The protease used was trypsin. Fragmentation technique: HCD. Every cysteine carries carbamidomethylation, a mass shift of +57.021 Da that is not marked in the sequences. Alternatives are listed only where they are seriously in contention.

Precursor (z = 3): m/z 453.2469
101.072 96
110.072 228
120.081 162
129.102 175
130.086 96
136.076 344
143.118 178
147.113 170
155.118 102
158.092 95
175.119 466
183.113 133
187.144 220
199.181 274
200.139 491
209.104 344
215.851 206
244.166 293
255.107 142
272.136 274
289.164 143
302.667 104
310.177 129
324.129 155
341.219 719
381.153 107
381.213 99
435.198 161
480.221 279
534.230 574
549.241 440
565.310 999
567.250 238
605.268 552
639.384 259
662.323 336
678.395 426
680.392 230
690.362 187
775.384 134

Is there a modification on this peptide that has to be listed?
The answer is no.

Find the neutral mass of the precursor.
M = (m/z − 1.00728) × 3 = 1356.719 Da.

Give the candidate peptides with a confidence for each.
  AHDGVSILIYNR (confidence 99%)

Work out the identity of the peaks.
110.072: immonium H
136.076: immonium Y
158.092: y_1-NH3
175.119: y_1
209.104: b_2
272.136: y_2-NH3
289.164: y_2
324.129: b_3
381.153: b_4
435.198: y_3-NH3
480.221: b_5
549.241: b_6-H2O
565.310: y_4
567.250: b_6
662.323: b_7-H2O
678.395: y_5